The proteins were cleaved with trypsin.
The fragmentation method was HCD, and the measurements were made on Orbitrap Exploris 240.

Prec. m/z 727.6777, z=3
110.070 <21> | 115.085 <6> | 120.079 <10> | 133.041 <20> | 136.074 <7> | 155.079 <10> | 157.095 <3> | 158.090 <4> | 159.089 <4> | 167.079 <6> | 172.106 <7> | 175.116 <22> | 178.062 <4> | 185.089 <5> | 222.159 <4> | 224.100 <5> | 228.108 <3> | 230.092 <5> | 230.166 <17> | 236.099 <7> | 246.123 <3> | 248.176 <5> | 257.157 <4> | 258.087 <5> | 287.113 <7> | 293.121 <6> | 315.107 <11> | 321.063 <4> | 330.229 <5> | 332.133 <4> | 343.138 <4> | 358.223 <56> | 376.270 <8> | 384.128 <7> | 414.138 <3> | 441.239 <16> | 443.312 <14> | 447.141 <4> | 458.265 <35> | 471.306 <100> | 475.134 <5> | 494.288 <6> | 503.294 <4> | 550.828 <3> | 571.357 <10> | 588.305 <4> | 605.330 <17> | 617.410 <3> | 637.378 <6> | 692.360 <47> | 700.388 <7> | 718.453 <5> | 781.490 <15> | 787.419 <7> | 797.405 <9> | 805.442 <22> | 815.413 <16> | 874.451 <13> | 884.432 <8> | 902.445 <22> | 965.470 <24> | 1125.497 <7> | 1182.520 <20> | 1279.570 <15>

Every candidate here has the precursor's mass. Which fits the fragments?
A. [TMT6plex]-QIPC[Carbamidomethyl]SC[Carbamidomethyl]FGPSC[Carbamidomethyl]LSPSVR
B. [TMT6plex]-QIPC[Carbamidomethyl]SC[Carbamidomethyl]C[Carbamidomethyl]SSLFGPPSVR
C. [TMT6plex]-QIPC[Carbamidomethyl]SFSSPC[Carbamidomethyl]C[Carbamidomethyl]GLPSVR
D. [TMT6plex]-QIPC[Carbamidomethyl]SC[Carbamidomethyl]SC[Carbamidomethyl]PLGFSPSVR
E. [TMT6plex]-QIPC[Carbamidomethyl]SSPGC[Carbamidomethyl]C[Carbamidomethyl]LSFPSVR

Choice E ([TMT6plex]-QIPC[Carbamidomethyl]SSPGC[Carbamidomethyl]C[Carbamidomethyl]LSFPSVR). Matching the b and y ions to the spectrum gives 5 for A, 5 for B, 6 for C, 6 for D and 13 for E.

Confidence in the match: near certain
Ions assigned: 120.079 is immonium F, 133.041 is immonium C(cam), 155.079 is int(PG), 157.095 is int(SP-CO), 158.090 is y(1)-NH3, 167.079 is int(SP-H2O), 172.106 is y(3)-H2O++, 175.116 is y(1), 185.089 is int(SP), 230.092 is int(PC[Carbamidomethyl]-CO), 230.166 is cleaved tag, 257.157 is y(2)-NH3, 258.087 is int(PC[Carbamidomethyl]), 315.107 is int(PGC[Carbamidomethyl]), 321.063 is int(C[Carbamidomethyl]C[Carbamidomethyl]), 330.229 is a(1), 358.223 is b(1), 441.239 is y(4)-NH3, 443.312 is a(2), 458.265 is y(4), 471.306 is b(2), 475.134 is int(PGC[Carbamidomethyl]C[Carbamidomethyl]), 588.305 is y(5)-NH3, 605.330 is y(5), 692.360 is y(6), 787.419 is a(5), 797.405 is b(5)-H2O, 805.442 is y(7), 815.413 is b(5), 874.451 is a(6), 884.432 is b(6)-H2O, 902.445 is b(6), 965.470 is y(8), 1125.497 is y(9), 1182.520 is y(10), 1279.570 is y(11)